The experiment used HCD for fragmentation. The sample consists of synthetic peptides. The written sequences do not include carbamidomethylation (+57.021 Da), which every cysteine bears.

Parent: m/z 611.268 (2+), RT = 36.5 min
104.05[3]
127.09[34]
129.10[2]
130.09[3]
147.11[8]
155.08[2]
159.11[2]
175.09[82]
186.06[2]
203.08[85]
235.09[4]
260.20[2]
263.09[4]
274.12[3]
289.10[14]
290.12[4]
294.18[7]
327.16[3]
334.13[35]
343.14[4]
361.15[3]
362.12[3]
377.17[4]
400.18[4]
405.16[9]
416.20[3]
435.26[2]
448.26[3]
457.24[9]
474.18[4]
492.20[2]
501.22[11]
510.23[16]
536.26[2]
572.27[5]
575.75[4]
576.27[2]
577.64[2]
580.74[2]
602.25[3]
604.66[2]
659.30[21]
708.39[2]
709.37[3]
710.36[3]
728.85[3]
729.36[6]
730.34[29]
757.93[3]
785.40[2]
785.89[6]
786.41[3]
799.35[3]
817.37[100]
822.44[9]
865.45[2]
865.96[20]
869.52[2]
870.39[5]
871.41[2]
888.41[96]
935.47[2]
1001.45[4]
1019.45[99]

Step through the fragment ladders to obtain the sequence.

For the precursor at m/z 611.268 in charge state 2+, the neutral mass is 1220.521 Da.

y series, C-terminal residue first, counted from water plus a proton (19.018):
y1 147.11: +128.09 = K
y2 294.18: +147.07 = F
y3 457.24: +163.06 = Y
y4 572.27: +115.03 = D
y5 659.30: +87.03 = S
y6 730.34: +71.04 = A
y7 817.37: +87.03 = S
y8 888.41: +71.04 = A
y9 1019.45: +131.04 = M
Last y ion to whole peptide (MH+): 202.08 = possibly A + M, or D + S, or T + T (order not shown)

b series, N-terminal end first, starting from the mass of a proton (1.007):
b2 203.08: +202.07 = possibly A + M, or D + S (order not shown)
b3 334.13: +131.05 = M
b4 405.16: +71.03 = A
b5 492.20: +87.04 = S

Result: (202.07 Da)MASASDYFK, incomplete where a mass is shown.

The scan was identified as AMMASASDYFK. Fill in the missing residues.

202.07 Da is AM, whose residues add up to 202.078.
Peptide mass: 1220.521 Da (calculated).

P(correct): 0.99
What each peak is:
y1 147.11
y2 294.18
y3 457.24
y4 572.27
y5 659.30
y6 730.34
y7 817.37
y8 888.41
y9 1019.45
y9^2 510.23
y10^2 575.75
b2 203.08
b3 334.13
b4 405.16
b5 492.20
y1-18 129.10
y1-17 130.09
y7-18^2 400.18
y8-18 870.39
y9-18 1001.45
y9-18^2 501.22
b5-18 474.18
a2 175.09
a4 377.17
int(MM-28) 235.09
int(MM) 263.09
int(MAS) 290.12
imm M 104.05